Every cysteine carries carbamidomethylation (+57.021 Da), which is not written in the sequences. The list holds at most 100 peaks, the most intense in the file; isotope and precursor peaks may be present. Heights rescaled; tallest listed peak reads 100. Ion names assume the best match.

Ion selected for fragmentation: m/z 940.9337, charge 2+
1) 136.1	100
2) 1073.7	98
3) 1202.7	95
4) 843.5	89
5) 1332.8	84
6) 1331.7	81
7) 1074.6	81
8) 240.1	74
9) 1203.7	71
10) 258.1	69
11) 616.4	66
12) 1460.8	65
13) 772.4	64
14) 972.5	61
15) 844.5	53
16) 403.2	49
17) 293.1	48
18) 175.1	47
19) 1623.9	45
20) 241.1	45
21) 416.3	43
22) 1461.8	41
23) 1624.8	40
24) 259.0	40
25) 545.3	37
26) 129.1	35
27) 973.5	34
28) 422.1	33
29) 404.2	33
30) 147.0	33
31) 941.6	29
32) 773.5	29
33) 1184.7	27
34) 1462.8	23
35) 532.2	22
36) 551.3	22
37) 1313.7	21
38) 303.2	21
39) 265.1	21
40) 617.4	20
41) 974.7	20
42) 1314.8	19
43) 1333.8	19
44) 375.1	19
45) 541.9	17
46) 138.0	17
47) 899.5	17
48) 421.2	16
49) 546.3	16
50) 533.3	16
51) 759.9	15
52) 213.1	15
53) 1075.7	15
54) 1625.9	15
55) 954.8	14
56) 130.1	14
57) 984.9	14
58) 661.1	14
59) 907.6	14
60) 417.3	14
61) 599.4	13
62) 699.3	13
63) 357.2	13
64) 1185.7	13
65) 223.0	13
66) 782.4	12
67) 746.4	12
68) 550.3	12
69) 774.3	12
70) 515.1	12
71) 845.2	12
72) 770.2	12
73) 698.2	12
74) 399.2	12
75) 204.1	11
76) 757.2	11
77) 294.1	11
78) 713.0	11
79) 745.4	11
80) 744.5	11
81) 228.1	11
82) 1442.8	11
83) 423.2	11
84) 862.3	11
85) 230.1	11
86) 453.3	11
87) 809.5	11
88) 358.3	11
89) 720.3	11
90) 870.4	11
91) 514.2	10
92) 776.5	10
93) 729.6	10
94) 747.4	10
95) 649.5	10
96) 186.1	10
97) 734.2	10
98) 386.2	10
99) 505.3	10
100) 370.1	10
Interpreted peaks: [(136.1, "immonium Y"), (175.1, "y1"), (230.1, "a2"), (240.1, "b2-18"), (258.1, "b2"), (303.2, "y2"), (403.2, "b3-18"), (416.3, "y3"), (417.3, "y3+i"), (421.2, "b3"), (532.2, "b4-18"), (545.3, "y4"), (546.3, "y4+i"), (550.3, "b4"), (599.4, "y5-17"), (616.4, "y5"), (617.4, "y5+i"), (772.4, "y6"), (773.5, "y6+i"), (843.5, "y7"), (844.5, "y7+i"), (972.5, "y8"), (973.5, "y8+i"), (1073.7, "y9"), (1074.6, "y9+i"), (1184.7, "y10-18"), (1185.7, "y10-18+i"), (1202.7, "y10"), (1203.7, "y10+i"), (1313.7, "y11-18"), (1314.8, "y11-18+i"), (1331.7, "y11"), (1332.8, "y11+i"), (1442.8, "y12-18"), (1460.8, "y12"), (1461.8, "y12+i"), (1623.9, "y13"), (1624.8, "y13+i")]
Match: EQYEEETEAK[Formyl]AELQR [90%]
Modified residues: formylation on K10 | Elemental formula: C78H121N21O33 | Error: +4.9 ppm | Intensity explained: 64% | Bonds covered: 13 of 14 | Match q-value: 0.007

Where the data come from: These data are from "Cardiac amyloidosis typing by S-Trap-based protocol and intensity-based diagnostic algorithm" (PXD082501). The sample was obtained from Homo sapiens. Recorded for this sample: material: endomyocardial biopsy, amyloid-rich microdissected area; clinical group: cardiac amyloidosis; extract: S-Trap tryptic digest. The digestion used trypsin. Recorded with HCD fragmentation (instrument: Orbitrap Fusion). Fragment tolerance: 0.5 m/z.